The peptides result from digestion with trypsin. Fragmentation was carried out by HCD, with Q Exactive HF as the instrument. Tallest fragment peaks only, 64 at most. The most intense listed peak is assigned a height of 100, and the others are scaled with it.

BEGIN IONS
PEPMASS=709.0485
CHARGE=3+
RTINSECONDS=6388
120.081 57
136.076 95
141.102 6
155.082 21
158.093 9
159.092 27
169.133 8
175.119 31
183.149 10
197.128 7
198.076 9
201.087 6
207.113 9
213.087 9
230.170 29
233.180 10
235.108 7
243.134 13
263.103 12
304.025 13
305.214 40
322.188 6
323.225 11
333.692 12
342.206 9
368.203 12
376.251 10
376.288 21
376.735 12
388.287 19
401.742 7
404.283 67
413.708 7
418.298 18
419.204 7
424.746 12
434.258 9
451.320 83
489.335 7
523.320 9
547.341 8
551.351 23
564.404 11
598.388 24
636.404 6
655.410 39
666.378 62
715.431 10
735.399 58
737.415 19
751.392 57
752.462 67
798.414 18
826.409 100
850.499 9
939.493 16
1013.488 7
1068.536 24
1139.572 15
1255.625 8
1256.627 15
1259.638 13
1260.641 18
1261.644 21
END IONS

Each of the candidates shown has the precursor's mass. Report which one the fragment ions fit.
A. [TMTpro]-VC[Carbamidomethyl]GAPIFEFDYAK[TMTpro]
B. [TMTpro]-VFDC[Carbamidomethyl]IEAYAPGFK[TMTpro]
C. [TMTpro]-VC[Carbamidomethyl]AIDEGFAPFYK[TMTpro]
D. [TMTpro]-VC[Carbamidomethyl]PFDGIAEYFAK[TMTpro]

Option: B; peptide: [TMTpro]-VFDC[Carbamidomethyl]IEAYAPGFK[TMTpro].

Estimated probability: 0.99
Fragment matches:
b4 826.409
imm(Y) 136.076
y1 451.320
y4 752.462
b1 404.283
b3 666.378
imm(F) 120.081
intact tag 305.214
y3 655.410
y2 598.388
b6 1068.536
b2 551.351
internal-PG 155.082
a1 376.288
a4 798.414
b5 939.493
b7 1139.572
internal-IE 243.134
internal-FD 263.103
y4++ 376.735
internal-AY-CO 207.113
internal-AY 235.108
internal-EA 201.087
Further peaks fit a co-eluting peptide: [TMTpro]-VFDAIMNFR [z=2] - y1 175.119, y2 322.188, b4 737.415, y6 751.392, b5 850.499, y8 1013.488